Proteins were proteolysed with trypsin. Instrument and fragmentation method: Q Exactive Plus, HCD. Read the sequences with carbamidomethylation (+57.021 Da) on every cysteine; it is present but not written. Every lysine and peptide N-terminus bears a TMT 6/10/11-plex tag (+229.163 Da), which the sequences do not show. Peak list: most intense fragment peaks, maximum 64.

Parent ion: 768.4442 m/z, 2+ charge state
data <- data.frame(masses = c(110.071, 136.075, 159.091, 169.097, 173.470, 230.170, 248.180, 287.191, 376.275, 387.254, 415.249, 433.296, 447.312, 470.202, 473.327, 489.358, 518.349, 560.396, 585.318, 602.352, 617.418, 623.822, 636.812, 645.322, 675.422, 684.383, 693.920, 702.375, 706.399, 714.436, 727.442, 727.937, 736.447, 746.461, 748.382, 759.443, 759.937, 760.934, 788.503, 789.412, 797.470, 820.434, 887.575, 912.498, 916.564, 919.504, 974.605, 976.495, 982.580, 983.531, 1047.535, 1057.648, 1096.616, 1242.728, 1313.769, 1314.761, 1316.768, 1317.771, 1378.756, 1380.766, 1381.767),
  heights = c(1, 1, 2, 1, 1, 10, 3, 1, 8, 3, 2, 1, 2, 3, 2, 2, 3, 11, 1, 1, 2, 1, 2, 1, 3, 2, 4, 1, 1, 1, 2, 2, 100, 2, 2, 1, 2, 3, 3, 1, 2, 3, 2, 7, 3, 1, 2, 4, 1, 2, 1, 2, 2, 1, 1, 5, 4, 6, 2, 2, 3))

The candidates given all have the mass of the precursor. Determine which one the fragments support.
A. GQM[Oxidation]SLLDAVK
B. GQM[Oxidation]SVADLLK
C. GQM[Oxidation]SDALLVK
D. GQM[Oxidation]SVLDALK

(D)

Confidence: 0.99
Annotation:
736.447: precursor-CH4SO 2+
560.396: y3
230.170: intact tag
376.275: y1
912.498: b7-CH4SO
976.495: b7
788.503: y5
387.254: a2
675.422: y4
415.249: b2
489.358: y2
887.575: y6
983.531: b8-CH4SO
974.605: y7
759.937: precursor-NH3 2+
797.470: b6-CH4SO
748.382: b5
1057.648: y8-CH4SO
1096.616: b9-CH4SO
684.383: b5-CH4SO
1047.535: b8
585.318: b4-CH4SO
287.191: b1
759.443: precursor-H2O 2+